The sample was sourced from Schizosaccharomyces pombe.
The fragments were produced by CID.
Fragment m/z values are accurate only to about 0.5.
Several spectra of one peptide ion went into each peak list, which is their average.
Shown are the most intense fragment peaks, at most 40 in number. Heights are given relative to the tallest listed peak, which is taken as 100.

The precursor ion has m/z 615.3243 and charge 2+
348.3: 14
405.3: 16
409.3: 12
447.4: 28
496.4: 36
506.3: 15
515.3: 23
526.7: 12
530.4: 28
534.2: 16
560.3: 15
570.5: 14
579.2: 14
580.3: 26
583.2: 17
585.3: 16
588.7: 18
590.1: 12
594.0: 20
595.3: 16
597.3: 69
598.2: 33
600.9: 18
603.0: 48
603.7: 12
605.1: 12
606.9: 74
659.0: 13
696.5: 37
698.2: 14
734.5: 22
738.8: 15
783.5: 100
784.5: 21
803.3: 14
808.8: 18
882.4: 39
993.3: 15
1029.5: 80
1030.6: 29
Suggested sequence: AEFVSSLSVYK
Estimated probability: 99%
Modifications: none | Intensity explained: 43% | Backbone bonds with an ion: 6 of 10 | Source protein: Beige protein homolog 1 (lvs1, Q7LKZ7) | Residues whose order the peaks leave open: A1-E2, S6-L7, V9-K11
Peak annotations: 409.3 = y3; 496.4 = y4; 696.5 = y6; 783.5 = y7; 882.4 = y8; 1029.5 = y9; 515.3 = y9^2+; 348.3 = b3; 447.4 = b4; 534.2 = b5; 734.5 = b7; 784.5 = y7 isotope; 1030.6 = y9 isotope